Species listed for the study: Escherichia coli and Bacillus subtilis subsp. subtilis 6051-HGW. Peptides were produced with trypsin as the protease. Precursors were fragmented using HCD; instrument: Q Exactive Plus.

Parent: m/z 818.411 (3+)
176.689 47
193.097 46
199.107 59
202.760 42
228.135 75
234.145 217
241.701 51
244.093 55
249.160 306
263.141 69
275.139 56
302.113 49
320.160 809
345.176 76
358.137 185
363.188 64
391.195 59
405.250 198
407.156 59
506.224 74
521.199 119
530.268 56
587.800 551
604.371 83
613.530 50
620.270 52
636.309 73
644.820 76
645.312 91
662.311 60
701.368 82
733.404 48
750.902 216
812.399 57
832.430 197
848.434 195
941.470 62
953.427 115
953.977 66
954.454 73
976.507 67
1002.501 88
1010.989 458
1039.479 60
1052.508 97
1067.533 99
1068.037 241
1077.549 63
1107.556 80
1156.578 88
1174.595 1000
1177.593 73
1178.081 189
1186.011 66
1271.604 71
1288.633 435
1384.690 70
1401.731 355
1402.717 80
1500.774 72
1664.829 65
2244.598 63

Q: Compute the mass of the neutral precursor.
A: With 1.00728 as the proton mass, (m/z − 1.00728) × 3 = 2452.211 Da.

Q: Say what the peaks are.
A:
- 1174.60: y10
- 320.16: b3
- 587.80: y10++
- 1010.99: y17++
- 1288.63: y11
- 1401.73: y12
- 1068.04: y18++ 13C
- 234.15: y2
- 750.90: y13++
- 832.43: y14++
- 848.43: y7
- 358.14: int. NDQ
- 521.20: int. NDQY
- 953.43: b8
- 1067.53: y18++
- 1052.51: b9
- 1156.58: y10-H2O
- 1002.50: y17-NH3++
- 604.37: y5
- 701.37: y12++
- 345.18: y3-H2O
- 644.82: y11++
- 228.14: int. IN
- 506.22: int. YIND
- 636.31: y11-NH3++
- 1177.59: y20++
- 1500.77: y13
- 1271.60: y11-NH3
- 1384.69: y12-NH3
- 263.14: int. YV
- 976.51: y8
- 953.98: y16++
- 363.19: y3
- 1077.55: y9
- 662.31: b6
- 199.11: int. PT
- 391.20: int. YIN
- 407.16: int. DQY
- 812.40: prec-H2O+++
- 530.27: b5-NH3
- 244.09: int. DQ
- 733.40: y6

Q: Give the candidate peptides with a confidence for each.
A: VGYINDQYVLNPTQDELKESK
Confidence: secure, 99%